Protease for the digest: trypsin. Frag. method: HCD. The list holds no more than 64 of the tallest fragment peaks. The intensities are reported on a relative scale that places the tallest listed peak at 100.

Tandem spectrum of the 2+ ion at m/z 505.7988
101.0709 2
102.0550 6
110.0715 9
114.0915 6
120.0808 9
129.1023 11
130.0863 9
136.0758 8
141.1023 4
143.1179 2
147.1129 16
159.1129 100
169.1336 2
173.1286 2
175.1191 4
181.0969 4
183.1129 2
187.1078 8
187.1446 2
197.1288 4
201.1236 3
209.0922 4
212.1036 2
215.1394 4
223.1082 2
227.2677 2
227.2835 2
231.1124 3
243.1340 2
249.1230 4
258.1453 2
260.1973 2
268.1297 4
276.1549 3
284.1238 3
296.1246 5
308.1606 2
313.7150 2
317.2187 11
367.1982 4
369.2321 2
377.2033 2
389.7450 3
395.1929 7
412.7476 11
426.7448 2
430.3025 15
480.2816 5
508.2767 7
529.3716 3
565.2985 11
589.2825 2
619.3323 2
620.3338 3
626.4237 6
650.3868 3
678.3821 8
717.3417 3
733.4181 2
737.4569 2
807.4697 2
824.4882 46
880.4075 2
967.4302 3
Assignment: SVD(-18.01)TPVIGLK, probability 65%; or SVDT(-18.01)PVIGLK, probability 25%
Precursor neutral mass: 1009.583 Da
Peak annotations for the leading candidate: 129.10 = y1-18, 130.09 = y1-17, 147.11 = y1, 159.11 = a2, 169.13 = internal-PV-28, 187.11 = b2, 197.13 = internal-PV, 260.20 = y2, 284.12 = b3, 296.12 = internal-D(-18.01)TP, 313.72 = y6^2, 317.22 = y3, 395.19 = internal-VD(-18.01)TP, 412.75 = y8^2, 430.30 = y4, 529.37 = y5, 626.42 = y6, 824.49 = y8